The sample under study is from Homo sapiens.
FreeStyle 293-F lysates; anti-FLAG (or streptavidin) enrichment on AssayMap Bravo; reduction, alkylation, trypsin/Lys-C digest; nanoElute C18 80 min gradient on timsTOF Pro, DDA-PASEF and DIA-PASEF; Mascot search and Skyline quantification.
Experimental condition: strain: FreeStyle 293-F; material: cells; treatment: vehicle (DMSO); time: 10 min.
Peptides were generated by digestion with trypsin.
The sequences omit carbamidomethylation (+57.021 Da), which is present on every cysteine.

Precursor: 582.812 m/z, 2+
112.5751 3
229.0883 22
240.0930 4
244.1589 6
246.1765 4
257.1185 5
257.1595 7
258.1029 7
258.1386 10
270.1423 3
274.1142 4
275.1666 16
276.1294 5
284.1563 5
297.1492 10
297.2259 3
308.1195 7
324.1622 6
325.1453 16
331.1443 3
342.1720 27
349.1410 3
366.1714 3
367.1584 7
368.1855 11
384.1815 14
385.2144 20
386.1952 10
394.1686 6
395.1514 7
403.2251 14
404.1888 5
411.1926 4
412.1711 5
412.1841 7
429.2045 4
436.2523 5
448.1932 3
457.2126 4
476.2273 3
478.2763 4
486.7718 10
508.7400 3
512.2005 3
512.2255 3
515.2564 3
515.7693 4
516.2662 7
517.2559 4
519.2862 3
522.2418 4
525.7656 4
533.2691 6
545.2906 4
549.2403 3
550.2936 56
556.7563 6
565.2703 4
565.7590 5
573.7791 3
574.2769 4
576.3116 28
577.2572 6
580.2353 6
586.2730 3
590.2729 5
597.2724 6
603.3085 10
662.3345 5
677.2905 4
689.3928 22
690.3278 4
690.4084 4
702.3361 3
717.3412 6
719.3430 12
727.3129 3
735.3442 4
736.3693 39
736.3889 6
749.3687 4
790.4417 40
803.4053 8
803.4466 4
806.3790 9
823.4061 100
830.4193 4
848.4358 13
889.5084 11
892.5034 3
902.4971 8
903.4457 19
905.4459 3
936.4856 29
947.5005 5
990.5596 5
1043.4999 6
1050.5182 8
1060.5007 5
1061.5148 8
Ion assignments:
  790.4417 y(7)
  576.3116 y(5)
  689.3928 y(6)
  889.5084 y(8)
  486.7718 y(9)-H2O^2
  806.3790 b(8)
  258.1029 b(3)-H2O
  990.5596 y(9)
  436.2523 y(8)-H2O^2
  246.1765 y(2)
  476.2273 b(5)
  519.2862 y(4)
Candidates:
1) SSTVTLGCLVK 0.99
Chemical formula: C49H89N13O17S; Theoretical neutral mass: 1163.6220 Da; Intensity explained: 16%; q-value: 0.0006; Measured neutral mass: 1163.609 Da; Order taken from the database: V10-K11